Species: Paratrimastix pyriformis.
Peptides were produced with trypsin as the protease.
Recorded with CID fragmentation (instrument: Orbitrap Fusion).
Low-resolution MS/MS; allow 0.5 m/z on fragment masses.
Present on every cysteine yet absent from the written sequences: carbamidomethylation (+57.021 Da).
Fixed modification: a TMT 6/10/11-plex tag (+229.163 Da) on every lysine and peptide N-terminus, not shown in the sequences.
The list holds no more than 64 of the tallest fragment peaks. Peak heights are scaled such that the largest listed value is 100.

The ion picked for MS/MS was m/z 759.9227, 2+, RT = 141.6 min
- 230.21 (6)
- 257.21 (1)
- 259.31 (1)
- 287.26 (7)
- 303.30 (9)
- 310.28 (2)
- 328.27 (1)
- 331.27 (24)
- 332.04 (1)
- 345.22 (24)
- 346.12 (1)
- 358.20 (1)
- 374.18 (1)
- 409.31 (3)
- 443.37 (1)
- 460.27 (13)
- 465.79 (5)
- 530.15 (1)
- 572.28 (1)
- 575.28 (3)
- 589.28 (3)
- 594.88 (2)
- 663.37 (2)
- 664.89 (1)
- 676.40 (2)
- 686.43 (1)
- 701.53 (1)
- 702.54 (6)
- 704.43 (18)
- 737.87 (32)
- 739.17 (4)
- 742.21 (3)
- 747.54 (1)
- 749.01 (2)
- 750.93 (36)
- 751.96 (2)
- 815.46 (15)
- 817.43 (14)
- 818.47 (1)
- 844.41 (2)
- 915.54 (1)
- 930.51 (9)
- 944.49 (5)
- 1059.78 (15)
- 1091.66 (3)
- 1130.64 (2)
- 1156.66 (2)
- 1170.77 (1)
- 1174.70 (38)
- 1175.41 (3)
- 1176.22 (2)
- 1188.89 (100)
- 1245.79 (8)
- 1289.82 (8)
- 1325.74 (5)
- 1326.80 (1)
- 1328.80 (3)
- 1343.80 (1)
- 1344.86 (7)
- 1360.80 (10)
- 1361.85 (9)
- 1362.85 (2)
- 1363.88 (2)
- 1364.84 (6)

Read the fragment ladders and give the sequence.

The neutral mass is 1517.831 Da for the 2+ precursor at m/z 759.9227.

Reading from the C-terminal end, the y series starts at water plus a proton (19.018):
y? 345.22: +326.20 = a mass that would fit Y + Y
y? 460.27: +115.05 = D
y? 589.28: +129.01 = E
y? 702.54: +113.26 = L/I
y? 815.46: +112.92 = L/I
y? 944.49: +129.03 = E
y? 1091.66: +147.17 = F
y? 1188.89: +97.23 = P
The last y ion falls 329.95 short of MH+, which corresponds to T with the terminal +229.16

b fragments, read from the N-terminus, starting with one proton (1.007):
b1 331.27: +330.26 = T with the terminal +229.16
b3 575.28: +244.01 = a gap (could be D + E, or F + P, or L/I + M, or M(+15.99) + P, in either order)
b4 704.43: +129.15 = E
b5 817.43: +113.00 = L/I
b6 930.51: +113.08 = L/I
b7 1059.78: +129.27 = E
b8 1174.70: +114.92 = D
b9 1245.79: +71.09 = A
b10 1344.86: +99.07 = V
Interval from the last b ion to the full peptide (MH+ less H2O): 155.97 = R

The peptide in the match is TPFELIEDAVR, at 1517.829 Da by calculation. These steps cannot tell L from I.

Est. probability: 0.99
Peak annotations:
303.30: a1
331.27: b1
345.22: y3
460.27: y4
575.28: b3
589.28: y5
594.88: y10^2+
702.54: y6
704.43: b4
750.93: prec-H2O^2+
815.46: y7
817.43: b5
818.47: b5 isotope
930.51: b6
944.49: y8
1059.78: b7
1091.66: y9
1174.70: b8
1188.89: y10
1245.79: b9
1344.86: b10